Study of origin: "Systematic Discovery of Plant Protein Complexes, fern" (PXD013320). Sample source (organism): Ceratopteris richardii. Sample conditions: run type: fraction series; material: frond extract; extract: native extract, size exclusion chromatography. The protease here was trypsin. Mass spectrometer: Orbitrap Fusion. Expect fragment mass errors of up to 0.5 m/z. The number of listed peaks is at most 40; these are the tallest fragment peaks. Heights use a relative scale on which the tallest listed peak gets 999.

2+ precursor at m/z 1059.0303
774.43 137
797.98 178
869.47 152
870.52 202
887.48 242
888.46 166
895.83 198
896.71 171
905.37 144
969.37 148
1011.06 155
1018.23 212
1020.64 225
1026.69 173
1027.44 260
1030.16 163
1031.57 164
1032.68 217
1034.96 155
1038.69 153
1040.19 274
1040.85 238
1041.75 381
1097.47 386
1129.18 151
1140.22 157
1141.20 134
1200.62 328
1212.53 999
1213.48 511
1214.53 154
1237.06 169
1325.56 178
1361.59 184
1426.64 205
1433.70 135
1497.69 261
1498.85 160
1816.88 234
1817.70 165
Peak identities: 774.43 = b8-H2O; 869.47 = y9-NH3; 887.48 = b9-H2O; 905.37 = b9; 1097.47 = y11; 1212.53 = y12; 1213.48 = y12 isotope; 1325.56 = y13; 1426.64 = y14; 1497.69 = y15; 1498.85 = y15 isotope; 1816.88 = b18; 1817.70 = b18 isotope
Candidate: ASNLSFATIDPNQLSGAEPGK - 0.90
PTMs: none
Calculated mass: 2116.0437 Da
Bonds covered: 6 of 20
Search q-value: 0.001
Protein: Aldehyde dehydrogenase domain-containing protein (KP509_16G073500, A0A8T2T3J9)
Residues: 23-43
Cleavage: one end was not made by the enzyme
Order not shown by the fragments: A1-F6, P11-E18, P19-K21